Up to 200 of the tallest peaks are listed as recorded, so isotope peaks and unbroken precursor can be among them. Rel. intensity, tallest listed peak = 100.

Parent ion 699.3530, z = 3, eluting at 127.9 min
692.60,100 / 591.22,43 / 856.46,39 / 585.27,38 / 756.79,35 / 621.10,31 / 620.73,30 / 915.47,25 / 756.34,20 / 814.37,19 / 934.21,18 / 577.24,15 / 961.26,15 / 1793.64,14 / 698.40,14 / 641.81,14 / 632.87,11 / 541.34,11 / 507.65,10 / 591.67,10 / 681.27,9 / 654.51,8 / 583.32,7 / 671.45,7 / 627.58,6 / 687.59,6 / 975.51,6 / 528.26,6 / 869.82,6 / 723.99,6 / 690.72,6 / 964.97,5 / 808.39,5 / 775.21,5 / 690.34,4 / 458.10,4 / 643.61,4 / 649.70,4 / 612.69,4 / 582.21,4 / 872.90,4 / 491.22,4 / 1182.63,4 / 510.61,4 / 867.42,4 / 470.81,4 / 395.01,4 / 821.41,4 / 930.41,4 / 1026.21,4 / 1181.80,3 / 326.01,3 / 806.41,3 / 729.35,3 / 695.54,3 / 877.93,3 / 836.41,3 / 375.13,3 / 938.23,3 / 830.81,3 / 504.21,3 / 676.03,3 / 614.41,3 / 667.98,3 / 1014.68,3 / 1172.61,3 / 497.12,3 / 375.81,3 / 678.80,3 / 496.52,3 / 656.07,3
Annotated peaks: 375.13 y3; 585.27 y5; 814.37 y7; 915.47 y8; 1014.68 y9; 507.65 y9²⁺; 621.10 y11²⁺; 808.39 y14²⁺; 856.46 b8; 1181.80 b11; 591.22 b11²⁺; 641.81 b12²⁺; 756.79 b14²⁺; 961.26 b18²⁺; 632.87 b12-H2O²⁺; 681.27 a7
First choice: APAIKDIFPEVTNDPLAER
Assignment confidence: 0.99
Modifications: none; Formula: C94H150N24O30; Theoretical neutral mass: 2095.0950 Da; Mass error: -27.5 ppm; Matched intensity: 42%; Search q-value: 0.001; Protein's organism: Desulfobacula toluolica

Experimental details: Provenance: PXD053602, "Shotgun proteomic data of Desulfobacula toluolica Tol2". Biological source: Desulfobacula toluolica Tol2. Conditions of this sample: strain: Tol2; material: cells. Proteolysis: trypsin. MS instrument: Bruker Daltonics amaZon series. MS2 resolution: low (0.5 m/z tolerance).